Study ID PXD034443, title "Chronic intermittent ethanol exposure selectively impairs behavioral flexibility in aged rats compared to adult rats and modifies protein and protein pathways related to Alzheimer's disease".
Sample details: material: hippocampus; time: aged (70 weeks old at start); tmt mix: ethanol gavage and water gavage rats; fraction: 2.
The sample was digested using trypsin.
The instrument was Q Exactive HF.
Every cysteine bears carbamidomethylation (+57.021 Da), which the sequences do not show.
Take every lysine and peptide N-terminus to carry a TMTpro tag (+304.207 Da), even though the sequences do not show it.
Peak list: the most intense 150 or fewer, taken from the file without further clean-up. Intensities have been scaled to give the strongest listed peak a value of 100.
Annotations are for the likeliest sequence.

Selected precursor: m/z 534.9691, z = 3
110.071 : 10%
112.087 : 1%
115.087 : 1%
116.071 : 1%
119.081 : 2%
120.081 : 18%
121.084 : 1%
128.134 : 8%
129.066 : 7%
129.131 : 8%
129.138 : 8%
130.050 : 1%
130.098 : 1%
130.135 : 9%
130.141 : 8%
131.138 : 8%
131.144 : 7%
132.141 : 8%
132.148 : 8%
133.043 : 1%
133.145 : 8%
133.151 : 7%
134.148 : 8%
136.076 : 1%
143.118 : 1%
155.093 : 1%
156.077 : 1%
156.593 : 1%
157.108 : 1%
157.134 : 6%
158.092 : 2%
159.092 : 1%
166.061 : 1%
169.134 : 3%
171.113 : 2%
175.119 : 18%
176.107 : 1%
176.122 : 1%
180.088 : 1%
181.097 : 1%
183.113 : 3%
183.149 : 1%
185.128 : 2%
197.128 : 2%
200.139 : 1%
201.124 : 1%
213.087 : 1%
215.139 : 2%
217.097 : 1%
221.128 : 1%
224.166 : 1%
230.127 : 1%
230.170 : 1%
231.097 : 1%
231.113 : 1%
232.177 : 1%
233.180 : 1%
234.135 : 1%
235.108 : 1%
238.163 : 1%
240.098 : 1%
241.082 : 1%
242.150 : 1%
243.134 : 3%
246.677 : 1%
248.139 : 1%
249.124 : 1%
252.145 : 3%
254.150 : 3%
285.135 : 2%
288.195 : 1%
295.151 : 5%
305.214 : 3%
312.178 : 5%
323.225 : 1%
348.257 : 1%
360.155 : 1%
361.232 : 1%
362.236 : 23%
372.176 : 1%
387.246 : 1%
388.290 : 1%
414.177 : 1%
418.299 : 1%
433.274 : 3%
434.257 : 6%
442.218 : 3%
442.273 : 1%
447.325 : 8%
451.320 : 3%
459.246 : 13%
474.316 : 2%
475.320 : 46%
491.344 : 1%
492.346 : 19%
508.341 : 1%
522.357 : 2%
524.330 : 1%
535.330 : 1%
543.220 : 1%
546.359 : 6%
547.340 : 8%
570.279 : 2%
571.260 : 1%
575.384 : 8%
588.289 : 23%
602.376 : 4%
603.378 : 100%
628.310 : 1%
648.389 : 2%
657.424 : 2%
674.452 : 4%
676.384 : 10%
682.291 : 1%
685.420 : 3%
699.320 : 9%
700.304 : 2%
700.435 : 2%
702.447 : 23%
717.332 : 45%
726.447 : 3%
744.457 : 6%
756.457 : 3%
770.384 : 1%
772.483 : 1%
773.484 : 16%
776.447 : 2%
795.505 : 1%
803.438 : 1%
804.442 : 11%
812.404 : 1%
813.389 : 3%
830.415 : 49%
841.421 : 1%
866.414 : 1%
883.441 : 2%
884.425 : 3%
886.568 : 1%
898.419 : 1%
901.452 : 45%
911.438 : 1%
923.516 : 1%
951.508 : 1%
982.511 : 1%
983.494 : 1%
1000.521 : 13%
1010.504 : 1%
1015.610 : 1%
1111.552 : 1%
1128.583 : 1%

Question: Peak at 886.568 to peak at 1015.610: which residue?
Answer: The residue mass of glutamate (E) is 129.043, which matches the gap of 129.042.

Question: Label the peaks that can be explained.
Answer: 603.38 is b3, 830.42 is y6, 475.32 is b2, 717.33 is y5, 901.45 is y7, 702.45 is b4, 362.24 is b1, 588.29 is y4, 120.08 is immonium F, 175.12 is y1, 773.48 is b5, 459.25 is y3, 1000.52 is y8, 110.07 is immonium H, 130.14 is reporter, 699.32 is y5-H2O, 131.14 is reporter, 128.13 is reporter, 130.14 is reporter, 129.14 is reporter, 447.33 is a2, 133.15 is reporter, 129.13 is reporter, 132.14 is reporter, 134.15 is reporter, 575.38 is a3, 132.15 is reporter, 131.14 is reporter, 133.15 is reporter, 157.13 is internal AL-CO, 312.18 is y2, 295.15 is y2-NH3, 674.45 is a4, 813.39 is y6-NH3, 685.42 is b4-NH3, 756.46 is b5-NH3, 884.43 is y7-NH3, 442.22 is y3-NH3, 305.21 is tag ion, 243.13 is internal LE, 700.30 is y5-NH3, 158.09 is y1-NH3, 285.14 is internal FH, 215.14 is internal LE-CO, 185.13 is internal AL, 883.44 is y7-H2O, 570.28 is y4-H2O, 171.11 is internal VA, 143.12 is internal VA-CO, 571.26 is y4-NH3, 543.22 is internal EEFH, 414.18 is internal EFH, 983.49 is y8-NH3, 1111.55 is y9-NH3, 886.57 is b6, 112.09 is immonium R-NH3, 812.40 is y6-H2O, 372.18 is internal LEE, 156.59 is y2++, 230.13 is y3++, 242.15 is internal LQ, 1128.58 is y9, 1015.61 is b7, 982.51 is y8-H2O, 157.11 is y1-H2O, 176.12 is y1 iso1, 121.08 is immonium F iso1

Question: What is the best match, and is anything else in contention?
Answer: GLQVALEEFHR (99%)

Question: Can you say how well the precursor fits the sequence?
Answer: The calculated m/z comes out at 534.9690, for an error of +0.3 ppm.

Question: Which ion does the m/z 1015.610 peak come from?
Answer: At m/z 1015.610 the ion is b7, which denotes the first 7 residues (GLQVALE), charge 1+.

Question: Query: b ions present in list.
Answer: b1, b2, b3, b4, b5, b6 and b7.